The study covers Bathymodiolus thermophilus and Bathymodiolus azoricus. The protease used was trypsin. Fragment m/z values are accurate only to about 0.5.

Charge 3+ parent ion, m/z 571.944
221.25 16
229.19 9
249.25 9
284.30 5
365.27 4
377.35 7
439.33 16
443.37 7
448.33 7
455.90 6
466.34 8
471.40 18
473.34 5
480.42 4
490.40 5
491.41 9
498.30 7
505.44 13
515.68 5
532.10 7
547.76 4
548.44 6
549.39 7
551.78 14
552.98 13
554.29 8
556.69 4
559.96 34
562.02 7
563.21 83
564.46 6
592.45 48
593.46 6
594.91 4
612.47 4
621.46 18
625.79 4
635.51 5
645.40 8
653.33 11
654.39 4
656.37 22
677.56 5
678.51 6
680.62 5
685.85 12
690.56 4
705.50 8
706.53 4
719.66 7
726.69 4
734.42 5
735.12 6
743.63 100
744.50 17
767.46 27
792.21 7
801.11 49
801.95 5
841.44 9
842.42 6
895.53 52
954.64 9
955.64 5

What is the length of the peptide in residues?
The peptide is 14 residues long.

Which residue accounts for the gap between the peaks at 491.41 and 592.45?
Difference 101.04, in line with threonine (T) (residue mass 101.05).

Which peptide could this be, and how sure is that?
#1 LDDENWHVLTTSQR (confidence 99%)

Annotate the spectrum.
* 743.63 = y12++
* 801.11 = y13++
* 592.45 = y5
* 621.46 = y10++
* 471.40 = y8++
* 505.44 = b8++
* 685.85 = y11++
* 491.41 = y4
* 229.19 = b2
* 705.50 = y6
* 562.02 = b9++
* 455.90 = b7++
* 593.46 = y5 13C
* 564.46 = y9++